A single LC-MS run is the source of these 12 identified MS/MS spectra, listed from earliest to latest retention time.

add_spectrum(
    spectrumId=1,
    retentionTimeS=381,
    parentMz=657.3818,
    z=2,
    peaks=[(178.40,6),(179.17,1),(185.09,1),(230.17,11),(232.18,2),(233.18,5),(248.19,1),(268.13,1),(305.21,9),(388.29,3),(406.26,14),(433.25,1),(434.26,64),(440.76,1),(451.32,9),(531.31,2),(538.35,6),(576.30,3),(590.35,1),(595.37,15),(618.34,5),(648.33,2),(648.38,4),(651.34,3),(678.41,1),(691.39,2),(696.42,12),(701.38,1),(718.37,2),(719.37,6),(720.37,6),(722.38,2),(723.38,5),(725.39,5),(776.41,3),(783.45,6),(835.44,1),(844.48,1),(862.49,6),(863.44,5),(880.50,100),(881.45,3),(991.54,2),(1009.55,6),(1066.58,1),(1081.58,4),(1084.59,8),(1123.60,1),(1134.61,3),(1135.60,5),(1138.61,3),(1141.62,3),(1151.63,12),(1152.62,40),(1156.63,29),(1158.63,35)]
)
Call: (tmtpro)-EPSTGSK(tmtpro)
Assignment confidence: almost certain
Calculated monoisotopic mass: 1312.7484 Da | Bonds covered: 6 of 6 | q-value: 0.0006 | Protein: Histone H2A.Z-specific chaperone CHZ1 (CHZ1, P40019) | Position in protein: 125-131 | Neutral mass: 1312.749 Da | Residues the ladder does not order: none
Matched peaks:
* 185.09 = internal-PS
* 305.21 = intact tag
* 406.26 = a1
* 434.26 = b1
* 440.76 = y6 2+
* 451.32 = y1
* 531.31 = b2
* 538.35 = y2
* 590.35 = a3
* 595.37 = y3
* 618.34 = b3
* 648.38 = precursor-H2O 2+
* 678.41 = y4-H2O
* 696.42 = y4
* 701.38 = b4-H2O
* 776.41 = b5
* 783.45 = y5
* 835.44 = a6
* 862.49 = y6-H2O
* 863.44 = b6
* 880.50 = y6

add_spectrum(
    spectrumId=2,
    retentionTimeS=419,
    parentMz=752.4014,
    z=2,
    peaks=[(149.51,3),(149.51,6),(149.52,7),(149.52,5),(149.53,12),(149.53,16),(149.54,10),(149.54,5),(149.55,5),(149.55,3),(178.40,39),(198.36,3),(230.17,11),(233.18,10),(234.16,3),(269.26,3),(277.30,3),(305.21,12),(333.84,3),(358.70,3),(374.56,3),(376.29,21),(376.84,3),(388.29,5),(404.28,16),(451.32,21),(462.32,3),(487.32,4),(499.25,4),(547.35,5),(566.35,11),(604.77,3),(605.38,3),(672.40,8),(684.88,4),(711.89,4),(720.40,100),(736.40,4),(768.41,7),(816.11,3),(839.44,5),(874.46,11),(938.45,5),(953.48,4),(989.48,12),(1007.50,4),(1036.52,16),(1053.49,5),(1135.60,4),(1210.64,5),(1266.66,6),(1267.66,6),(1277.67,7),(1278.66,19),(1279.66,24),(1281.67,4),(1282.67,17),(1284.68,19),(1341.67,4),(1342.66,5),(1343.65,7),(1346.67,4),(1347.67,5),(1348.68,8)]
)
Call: (tmtpro)-VM(ox)NASDDK(tmtpro)
Assignment confidence: almost certain
Calculated monoisotopic mass: 1502.7896 Da | Bonds covered: 6 of 7 | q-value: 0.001 | Protein: Mannose-6-phosphate isomerase (PMI40, P29952) | Position in protein: 207-214 | Neutral mass: 1502.788 Da | Residues the ladder does not order: S5-D6
Matched peaks:
* 305.21 = intact tag
* 376.29 = a1
* 404.28 = b1
* 451.32 = y1
* 487.32 = b2-CH4SO
* 566.35 = y2
* 672.40 = b4-CH4SO
* 720.40 = precursor-CH4SO 2+
* 736.40 = b4
* 768.41 = y4
* 839.44 = y5
* 874.46 = b6-CH4SO
* 938.45 = b6
* 953.48 = y6
* 989.48 = b7-CH4SO
* 1036.52 = y7-CH4SO
* 1053.49 = b7

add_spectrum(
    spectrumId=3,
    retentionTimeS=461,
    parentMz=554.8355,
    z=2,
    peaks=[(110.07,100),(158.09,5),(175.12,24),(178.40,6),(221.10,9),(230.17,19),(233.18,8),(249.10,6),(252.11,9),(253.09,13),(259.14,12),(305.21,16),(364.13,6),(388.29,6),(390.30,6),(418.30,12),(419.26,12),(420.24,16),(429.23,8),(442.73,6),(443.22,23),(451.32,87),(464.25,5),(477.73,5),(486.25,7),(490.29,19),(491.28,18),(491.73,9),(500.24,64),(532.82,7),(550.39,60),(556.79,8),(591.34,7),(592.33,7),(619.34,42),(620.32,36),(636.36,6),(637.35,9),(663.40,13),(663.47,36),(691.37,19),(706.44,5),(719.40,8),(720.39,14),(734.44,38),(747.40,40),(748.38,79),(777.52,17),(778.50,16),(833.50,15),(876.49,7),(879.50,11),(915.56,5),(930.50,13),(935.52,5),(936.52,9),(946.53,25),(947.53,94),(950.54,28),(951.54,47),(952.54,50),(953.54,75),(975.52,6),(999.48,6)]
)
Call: (tmtpro)-ITSGAVTR
Assignment confidence: highly likely
Calculated monoisotopic mass: 1107.6573 Da | Bonds covered: 5 of 7 | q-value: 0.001 | Protein: RNA polymerase II degradation factor 1 (DEF1, P35732) | Position in protein: 58-65 | Neutral mass: 1107.656 Da | Residues the ladder does not order: T2-G4
Matched peaks:
* 158.09 = y1-NH3
* 175.12 = y1
* 259.14 = y2-NH3
* 305.21 = intact tag
* 390.30 = a1
* 418.30 = b1
* 663.40 = b4
* 691.37 = y7
* 706.44 = a5
* 734.44 = b5
* 833.50 = b6
Likely also present: (tmtpro)-NAEQHNLVK(tmtpro) (3+), giving y1 451.32, b2 490.29, y2 550.39, b3 619.34, y3 663.47, b4 747.40, y4 777.52

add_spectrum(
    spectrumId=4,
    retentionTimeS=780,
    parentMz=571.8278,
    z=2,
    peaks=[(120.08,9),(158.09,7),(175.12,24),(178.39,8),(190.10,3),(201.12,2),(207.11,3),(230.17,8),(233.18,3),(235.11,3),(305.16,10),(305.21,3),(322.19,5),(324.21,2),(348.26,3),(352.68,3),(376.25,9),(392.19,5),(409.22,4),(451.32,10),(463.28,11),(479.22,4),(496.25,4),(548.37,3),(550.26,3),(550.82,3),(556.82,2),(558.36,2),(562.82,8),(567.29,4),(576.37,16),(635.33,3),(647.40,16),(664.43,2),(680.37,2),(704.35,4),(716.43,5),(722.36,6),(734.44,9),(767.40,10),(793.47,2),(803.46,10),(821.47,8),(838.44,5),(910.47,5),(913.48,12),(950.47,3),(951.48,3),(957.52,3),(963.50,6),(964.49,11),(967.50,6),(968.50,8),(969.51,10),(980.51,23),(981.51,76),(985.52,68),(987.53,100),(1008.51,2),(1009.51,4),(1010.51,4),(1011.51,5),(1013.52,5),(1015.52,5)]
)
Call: (tmtpro)-ASIASSFR
Assignment confidence: almost certain
Calculated monoisotopic mass: 1141.6416 Da | Bonds covered: 7 of 7 | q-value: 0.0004 | Protein: Sphingolipid long chain base-responsive protein LSP1 (LSP1, Q12230) | Position in protein: 36-43 | Neutral mass: 1141.641 Da | Residues the ladder does not order: none
Matched peaks:
* 120.08 = F immonium
* 158.09 = y1-NH3
* 175.12 = y1
* 305.16 = y2-NH3
* 305.21 = intact tag
* 322.19 = y2
* 348.26 = a1
* 376.25 = b1
* 392.19 = y3-NH3
* 409.22 = y3
* 463.28 = b2
* 479.22 = y4-NH3
* 496.25 = y4
* 548.37 = a3
* 550.26 = y5-NH3
* 558.36 = b3-H2O
* 562.82 = precursor-H2O 2+
* 567.29 = y5
* 576.37 = b3
* 647.40 = b4
* 680.37 = y6
* 716.43 = b5-H2O
* 734.44 = b5
* 767.40 = y7
* 793.47 = a6
* 803.46 = b6-H2O
* 821.47 = b6

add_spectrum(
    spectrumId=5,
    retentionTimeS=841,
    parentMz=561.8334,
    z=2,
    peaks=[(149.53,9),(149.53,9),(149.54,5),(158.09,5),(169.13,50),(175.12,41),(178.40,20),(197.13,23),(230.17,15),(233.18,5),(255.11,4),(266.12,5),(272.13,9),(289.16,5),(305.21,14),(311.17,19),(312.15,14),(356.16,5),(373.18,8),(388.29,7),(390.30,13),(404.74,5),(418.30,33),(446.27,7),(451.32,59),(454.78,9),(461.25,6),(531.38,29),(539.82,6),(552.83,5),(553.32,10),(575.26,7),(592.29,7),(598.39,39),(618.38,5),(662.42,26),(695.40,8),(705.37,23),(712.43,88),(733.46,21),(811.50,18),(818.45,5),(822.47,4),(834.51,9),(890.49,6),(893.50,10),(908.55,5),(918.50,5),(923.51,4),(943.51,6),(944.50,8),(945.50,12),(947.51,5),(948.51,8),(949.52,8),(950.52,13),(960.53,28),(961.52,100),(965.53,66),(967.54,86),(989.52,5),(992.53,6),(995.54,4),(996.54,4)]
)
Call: (tmtpro)-IIMATNR
Assignment confidence: almost certain
Calculated monoisotopic mass: 1121.6552 Da | Bonds covered: 6 of 6 | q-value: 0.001 | Neutral mass: 1121.652 Da | Residues the ladder does not order: none
Matched peaks:
* 158.09 = y1-NH3
* 175.12 = y1
* 272.13 = y2-NH3
* 289.16 = y2
* 305.21 = intact tag
* 373.18 = y3-NH3
* 390.30 = a1
* 418.30 = b1
* 461.25 = y4
* 531.38 = b2
* 552.83 = precursor-H2O 2+
* 553.32 = precursor-NH3 2+
* 575.26 = y5-NH3
* 592.29 = y5
* 662.42 = b3
* 705.37 = y6
* 733.46 = b4
* 834.51 = b5

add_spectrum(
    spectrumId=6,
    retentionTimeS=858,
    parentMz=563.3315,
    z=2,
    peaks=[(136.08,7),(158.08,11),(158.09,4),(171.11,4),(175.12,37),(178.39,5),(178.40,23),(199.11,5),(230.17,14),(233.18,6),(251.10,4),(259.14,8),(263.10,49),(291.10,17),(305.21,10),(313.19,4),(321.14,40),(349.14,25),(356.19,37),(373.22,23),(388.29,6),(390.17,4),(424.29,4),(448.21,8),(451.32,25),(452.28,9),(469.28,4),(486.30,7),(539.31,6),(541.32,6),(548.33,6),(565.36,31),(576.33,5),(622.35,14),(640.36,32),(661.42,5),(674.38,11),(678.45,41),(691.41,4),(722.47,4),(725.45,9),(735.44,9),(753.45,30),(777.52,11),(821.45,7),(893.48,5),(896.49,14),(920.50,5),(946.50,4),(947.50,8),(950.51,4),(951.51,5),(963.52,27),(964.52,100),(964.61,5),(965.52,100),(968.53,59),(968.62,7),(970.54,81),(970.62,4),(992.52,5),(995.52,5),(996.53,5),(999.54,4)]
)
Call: (tmtpro)-FSTIPTR
Assignment confidence: almost certain
Calculated monoisotopic mass: 1124.6514 Da | Bonds covered: 5 of 6 | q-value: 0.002 | Protein: Mediator of RNA polymerase II transcription subunit 19 (ROX3, P25046) | Position in protein: 75-81 | Neutral mass: 1124.648 Da | Residues the ladder does not order: P5-T6
Matched peaks:
* 158.09 = y1-NH3
* 175.12 = y1
* 259.14 = y2-NH3
* 305.21 = intact tag
* 356.19 = y3-NH3
* 373.22 = y3
* 424.29 = a1
* 452.28 = b1
* 469.28 = y4-NH3
* 486.30 = y4
* 539.31 = b2
* 622.35 = b3-H2O
* 640.36 = b3
* 674.38 = y6
* 725.45 = a4
* 735.44 = b4-H2O
* 753.45 = b4

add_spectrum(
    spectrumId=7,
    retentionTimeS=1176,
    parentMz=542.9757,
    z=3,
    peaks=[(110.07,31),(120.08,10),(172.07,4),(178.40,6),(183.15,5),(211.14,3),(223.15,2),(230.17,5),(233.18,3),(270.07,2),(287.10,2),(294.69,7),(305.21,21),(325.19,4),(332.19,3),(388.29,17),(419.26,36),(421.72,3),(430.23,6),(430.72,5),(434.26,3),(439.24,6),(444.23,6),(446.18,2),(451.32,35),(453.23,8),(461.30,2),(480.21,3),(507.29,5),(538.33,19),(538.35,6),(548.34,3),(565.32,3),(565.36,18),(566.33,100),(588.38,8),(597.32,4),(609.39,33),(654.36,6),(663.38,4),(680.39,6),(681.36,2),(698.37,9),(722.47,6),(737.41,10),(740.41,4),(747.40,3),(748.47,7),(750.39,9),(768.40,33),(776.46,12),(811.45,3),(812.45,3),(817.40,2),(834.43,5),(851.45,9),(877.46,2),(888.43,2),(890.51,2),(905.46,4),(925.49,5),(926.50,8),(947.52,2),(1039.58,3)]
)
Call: (tmtpro)-NFPLNGDNK(tmtpro)
Assignment confidence: almost certain
Calculated monoisotopic mass: 1625.9023 Da | Bonds covered: 8 of 8 | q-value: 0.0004 | Protein: DNA-directed RNA polymerase I subunit RPA34 (RPA34, P47006) | Position in protein: 37-45 | Neutral mass: 1625.905 Da | Residues the ladder does not order: none
Matched peaks:
* 120.08 = F immonium
* 172.07 = internal-NG
* 183.15 = internal-PL-CO
* 211.14 = internal-PL
* 287.10 = internal-NGD
* 305.21 = intact tag
* 325.19 = internal-PLN
* 419.26 = b1
* 451.32 = y1
* 538.33 = a2
* 548.34 = y2-NH3
* 565.36 = y2
* 566.33 = b2
* 663.38 = b3
* 680.39 = y3
* 737.41 = y4
* 748.47 = a4
* 776.46 = b4
* 834.43 = y5-NH3
* 851.45 = y5
* 890.51 = b5

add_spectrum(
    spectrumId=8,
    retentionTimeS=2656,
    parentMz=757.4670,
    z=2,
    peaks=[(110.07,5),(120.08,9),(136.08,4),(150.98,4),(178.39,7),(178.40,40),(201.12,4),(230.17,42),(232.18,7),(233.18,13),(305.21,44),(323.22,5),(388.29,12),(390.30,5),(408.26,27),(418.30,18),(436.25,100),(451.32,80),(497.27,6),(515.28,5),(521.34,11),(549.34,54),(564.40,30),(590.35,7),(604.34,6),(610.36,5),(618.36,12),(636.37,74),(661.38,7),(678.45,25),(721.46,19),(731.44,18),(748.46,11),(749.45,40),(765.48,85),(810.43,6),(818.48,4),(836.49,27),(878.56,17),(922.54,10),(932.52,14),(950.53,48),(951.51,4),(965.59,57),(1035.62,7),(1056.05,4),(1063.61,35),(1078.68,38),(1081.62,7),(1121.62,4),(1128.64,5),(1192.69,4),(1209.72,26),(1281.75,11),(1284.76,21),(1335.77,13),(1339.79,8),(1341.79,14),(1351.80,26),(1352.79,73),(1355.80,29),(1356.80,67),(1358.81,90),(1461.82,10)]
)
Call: (tmtpro)-MISISNLK(tmtpro)
Assignment confidence: almost certain
Calculated monoisotopic mass: 1512.9195 Da | Bonds covered: 7 of 7 | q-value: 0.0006 | Protein: Multiple RNA-binding domain-containing protein 1 (MRD1, Q06106) | Position in protein: 244-251 | Neutral mass: 1512.919 Da | Residues the ladder does not order: none
Matched peaks:
* 201.12 = internal-IS
* 305.21 = intact tag
* 408.26 = a1
* 436.25 = b1
* 451.32 = y1
* 521.34 = a2
* 549.34 = b2
* 564.40 = y2
* 618.36 = b3-H2O
* 636.37 = b3
* 678.45 = y3
* 721.46 = a4
* 731.44 = b4-H2O
* 748.46 = precursor-H2O 2+
* 749.45 = b4
* 765.48 = y4
* 818.48 = b5-H2O
* 836.49 = b5
* 878.56 = y5
* 922.54 = a6
* 932.52 = b6-H2O
* 950.53 = b6
* 965.59 = y6
* 1035.62 = a7
* 1063.61 = b7
* 1078.68 = y7

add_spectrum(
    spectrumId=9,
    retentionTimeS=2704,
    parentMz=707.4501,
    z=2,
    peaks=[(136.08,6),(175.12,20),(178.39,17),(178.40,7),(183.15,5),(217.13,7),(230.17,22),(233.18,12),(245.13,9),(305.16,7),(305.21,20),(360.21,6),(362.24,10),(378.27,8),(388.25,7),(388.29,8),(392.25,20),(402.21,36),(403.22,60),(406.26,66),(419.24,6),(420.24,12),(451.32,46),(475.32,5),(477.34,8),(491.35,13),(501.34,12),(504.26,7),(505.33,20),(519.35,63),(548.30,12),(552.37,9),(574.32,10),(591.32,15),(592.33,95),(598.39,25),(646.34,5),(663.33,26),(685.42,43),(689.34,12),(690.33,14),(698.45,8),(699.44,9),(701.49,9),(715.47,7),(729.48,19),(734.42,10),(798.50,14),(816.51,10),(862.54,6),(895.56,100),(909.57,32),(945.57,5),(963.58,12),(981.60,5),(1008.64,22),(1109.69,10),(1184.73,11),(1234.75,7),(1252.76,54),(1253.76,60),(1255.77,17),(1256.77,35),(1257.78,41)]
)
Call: (tmtpro)-SIPLFTK(tmtpro)
Assignment confidence: highly likely
Calculated monoisotopic mass: 1412.8888 Da | Bonds covered: 5 of 6 | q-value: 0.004 | Protein: Ribosome biogenesis protein TSR1 (TSR1, Q07381) | Position in protein: 732-738 | Neutral mass: 1412.886 Da | Residues the ladder does not order: P3-L4
Matched peaks:
* 305.21 = intact tag
* 392.25 = b1
* 451.32 = y1
* 477.34 = a2
* 505.33 = b2
* 552.37 = y2
* 698.45 = precursor-H2O 2+
* 699.44 = y3
* 715.47 = b4
* 862.54 = b5
* 909.57 = y5
* 945.57 = b6-H2O
* 963.58 = b6

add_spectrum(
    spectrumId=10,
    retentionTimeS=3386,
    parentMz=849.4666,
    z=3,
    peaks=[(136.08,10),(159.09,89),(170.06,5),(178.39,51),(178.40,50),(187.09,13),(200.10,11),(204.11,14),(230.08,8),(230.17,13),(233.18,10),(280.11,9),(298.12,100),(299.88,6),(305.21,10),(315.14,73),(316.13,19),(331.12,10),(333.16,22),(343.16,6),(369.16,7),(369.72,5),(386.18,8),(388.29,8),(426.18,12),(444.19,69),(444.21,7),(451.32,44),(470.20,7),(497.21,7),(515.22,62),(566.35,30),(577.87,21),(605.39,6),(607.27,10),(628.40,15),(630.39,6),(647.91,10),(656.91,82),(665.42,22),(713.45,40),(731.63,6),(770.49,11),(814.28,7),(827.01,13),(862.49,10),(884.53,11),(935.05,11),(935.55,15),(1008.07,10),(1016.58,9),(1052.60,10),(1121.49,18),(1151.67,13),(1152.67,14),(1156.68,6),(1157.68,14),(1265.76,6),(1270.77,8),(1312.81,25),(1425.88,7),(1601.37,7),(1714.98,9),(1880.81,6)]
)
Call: (ac)-SWQAYTDNLIGTGK(tmtpro)VDK(tmtpro)
Assignment confidence: almost certain
Calculated monoisotopic mass: 2545.3673 Da | Bonds covered: 13 of 16 | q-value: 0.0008 | Protein: Profilin (PFY1, P07274) | Position in protein: 2-18 | Neutral mass: 2545.378 Da | Residues the ladder does not order: S1-W2, N8-L9, G13-K14
Matched peaks:
* 136.08 = Y immonium
* 159.09 = W immonium
* 200.10 = internal-QA
* 230.08 = internal-DN
* 298.12 = b2-H2O
* 305.21 = intact tag
* 315.14 = internal-WQ
* 316.13 = b2
* 331.12 = internal-TDN
* 343.16 = internal-DNL
* 386.18 = internal-WQA
* 426.18 = b3-H2O
* 444.19 = b3
* 444.21 = internal-TDNL
* 451.32 = y1
* 497.21 = b4-H2O
* 515.22 = b4
* 566.35 = y2
* 577.87 = y5 2+
* 628.40 = y6 2+
* 647.91 = y7-H2O 2+
* 656.91 = y7 2+
* 665.42 = y3
* 713.45 = y8 2+
* 827.01 = y10 2+
* 884.53 = y11 2+
* 935.05 = y12 2+
* 935.55 = y12 2+ iso1
* 1008.07 = y13-NH3 2+
* 1016.58 = y13 2+
* 1121.49 = b9
* 1312.81 = y7
* 1425.88 = y8

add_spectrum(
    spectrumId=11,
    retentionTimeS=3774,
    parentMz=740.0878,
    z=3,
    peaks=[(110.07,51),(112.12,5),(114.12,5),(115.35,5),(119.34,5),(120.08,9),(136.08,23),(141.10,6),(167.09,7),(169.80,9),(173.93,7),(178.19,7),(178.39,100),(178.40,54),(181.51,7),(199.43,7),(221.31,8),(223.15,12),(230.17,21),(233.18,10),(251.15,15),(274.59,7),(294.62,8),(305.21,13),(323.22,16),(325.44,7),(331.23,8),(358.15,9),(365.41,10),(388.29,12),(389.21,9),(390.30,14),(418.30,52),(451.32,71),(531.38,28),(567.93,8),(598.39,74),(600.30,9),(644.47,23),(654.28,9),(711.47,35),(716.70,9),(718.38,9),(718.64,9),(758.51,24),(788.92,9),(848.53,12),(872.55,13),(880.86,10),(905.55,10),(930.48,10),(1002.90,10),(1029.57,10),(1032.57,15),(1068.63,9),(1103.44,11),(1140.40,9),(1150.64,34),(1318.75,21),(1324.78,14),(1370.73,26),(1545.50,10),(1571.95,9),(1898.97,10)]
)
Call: (tmtpro)-ILLNNYDYGHLFK(tmtpro)
Assignment confidence: almost certain
Calculated monoisotopic mass: 2217.2443 Da | Bonds covered: 11 of 12 | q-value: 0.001 | Protein: Autophagy-related protein 19 (ATG19, P35193) | Position in protein: 70-82 | Neutral mass: 2217.242 Da | Residues the ladder does not order: Y6-D7
Matched peaks:
* 110.07 = H immonium
* 120.08 = F immonium
* 136.08 = Y immonium
* 223.15 = internal-HL-CO
* 251.15 = internal-HL
* 305.21 = intact tag
* 358.15 = internal-YGH
* 390.30 = a1
* 418.30 = b1
* 451.32 = y1
* 531.38 = b2
* 598.39 = y2
* 644.47 = b3
* 711.47 = y3
* 758.51 = b4
* 848.53 = y4
* 872.55 = b5
* 905.55 = y5
* 1068.63 = y6
* 1150.64 = b7
* 1370.73 = b9

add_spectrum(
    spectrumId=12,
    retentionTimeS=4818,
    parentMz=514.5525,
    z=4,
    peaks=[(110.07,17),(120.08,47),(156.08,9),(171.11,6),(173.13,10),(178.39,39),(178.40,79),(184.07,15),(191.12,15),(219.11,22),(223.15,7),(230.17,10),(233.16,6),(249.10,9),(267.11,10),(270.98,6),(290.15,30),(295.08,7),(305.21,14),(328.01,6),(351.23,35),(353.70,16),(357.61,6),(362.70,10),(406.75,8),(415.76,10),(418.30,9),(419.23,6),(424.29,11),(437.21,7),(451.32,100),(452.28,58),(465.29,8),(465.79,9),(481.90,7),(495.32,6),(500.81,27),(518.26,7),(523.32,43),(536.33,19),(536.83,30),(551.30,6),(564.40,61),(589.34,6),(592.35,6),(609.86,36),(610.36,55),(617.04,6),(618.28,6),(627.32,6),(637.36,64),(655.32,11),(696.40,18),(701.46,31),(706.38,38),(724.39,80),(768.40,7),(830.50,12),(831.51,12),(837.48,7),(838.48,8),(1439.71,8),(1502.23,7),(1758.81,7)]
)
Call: (tmtpro)-FANSIFAAVEHIK(tmtpro)
Assignment confidence: almost certain
Calculated monoisotopic mass: 2054.1810 Da | Bonds covered: 12 of 12 | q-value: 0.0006 | Protein: ATP-dependent RNA helicase MSS116, mitochondrial (MSS116, P15424) | Position in protein: 352-364 | Neutral mass: 2054.181 Da | Residues the ladder does not order: none
Matched peaks:
* 110.07 = H immonium
* 120.08 = F immonium
* 171.11 = internal-AV
* 191.12 = internal-FA-CO
* 219.11 = internal-FA
* 249.10 = internal-EH-H2O
* 267.11 = internal-EH
* 290.15 = internal-FAA
* 305.21 = intact tag
* 351.23 = y3 2+
* 406.75 = y4-H2O 2+
* 415.76 = y4 2+
* 419.23 = internal-SIFA
* 424.29 = a1
* 437.21 = internal-AVEH
* 451.32 = y1
* 452.28 = b1
* 465.29 = y5 2+
* 465.79 = y5 2+ iso1
* 495.32 = a2
* 500.81 = y6 2+
* 523.32 = b2
* 536.33 = y7 2+
* 564.40 = y2
* 609.86 = y8 2+
* 637.36 = b3
* 696.40 = a4
* 701.46 = y3
* 706.38 = b4-H2O
* 724.39 = b4
* 830.50 = y4
* 831.51 = y4 iso1
* 837.48 = b5

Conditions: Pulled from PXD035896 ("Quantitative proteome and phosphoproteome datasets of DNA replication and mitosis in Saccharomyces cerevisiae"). Sample source (organism): Saccharomyces cerevisiae. Recorded for this sample: strain: W303; material: cells; genotype: wild type; medium: YEPD (yeast extract, peptone, glucose); method: TMT isobaric labelling. The digesting enzyme was trypsin. These are HCD spectra.